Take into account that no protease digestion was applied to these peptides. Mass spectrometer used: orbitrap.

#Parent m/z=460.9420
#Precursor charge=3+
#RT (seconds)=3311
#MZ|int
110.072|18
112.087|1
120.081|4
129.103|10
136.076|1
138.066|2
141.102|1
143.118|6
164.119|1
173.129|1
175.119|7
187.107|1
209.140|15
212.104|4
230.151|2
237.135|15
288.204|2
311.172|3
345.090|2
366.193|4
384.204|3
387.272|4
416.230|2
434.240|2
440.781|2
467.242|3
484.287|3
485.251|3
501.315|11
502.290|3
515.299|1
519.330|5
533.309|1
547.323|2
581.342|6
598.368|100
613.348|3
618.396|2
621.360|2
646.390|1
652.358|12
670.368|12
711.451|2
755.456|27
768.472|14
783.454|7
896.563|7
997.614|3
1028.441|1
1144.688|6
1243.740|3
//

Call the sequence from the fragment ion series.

With m/z 460.9420 and charge 3+, the precursor has a neutral mass of 1379.804 Da.

The y-ion series, read from the C-terminus, with a start of 19.018 (water plus a proton):
y1 175.119: +156.101 = R
y2 288.204: +113.085 = L/I
y3 387.272: +99.068 = V
y4 501.315: +114.043 = N
y5 598.368: +97.053 = P
y6 711.451: +113.083 = L/I
y7 768.472: +57.021 = G
y8 896.563: +128.091 = K
y9 997.614: +101.051 = T
y10 1144.688: +147.074 = F
From the final y ion to the full peptide (MH+): 236.12 = tentatively H + V, order unknown

b series, read from the N-terminus, beginning at a proton (1.007):
b2 237.135: +236.128 = tentatively H + V, order unknown
b3 384.204: +147.069 = F
b4 485.251: +101.047 = T
b5 613.348: +128.097 = K
b6 670.368: +57.020 = G
b7 783.454: +113.086 = L/I

From these steps alone: [gap 236.128]FTKGLPNVLR. Read L as L or I.

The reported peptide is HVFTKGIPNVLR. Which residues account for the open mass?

HV accounts for the 236.128 gap (calc. 236.127).
Peptide mass: 1379.804 Da (calculated).

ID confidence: almost certain
Peak labels:
y5 598.368
a7 755.456
H immonium 110.072
b2 237.135
a2 209.140
y7 768.472
b6 670.368
b6-H2O 652.358
y4 501.315
b7 783.454
y8 896.563
y1 175.119
y5-NH3 581.342
y10 1144.688
y3 387.272
F immonium 120.081
b3-H2O 366.193
internal PN 212.104
y9 997.614
internal PNV 311.172
b4-H2O 467.242
b4 485.251
b5 613.348
b3 384.204
y4-NH3 484.287
internal TK 230.151
internal FTKG 434.240
y6 711.451
y2 288.204
R-NH3 immonium 112.087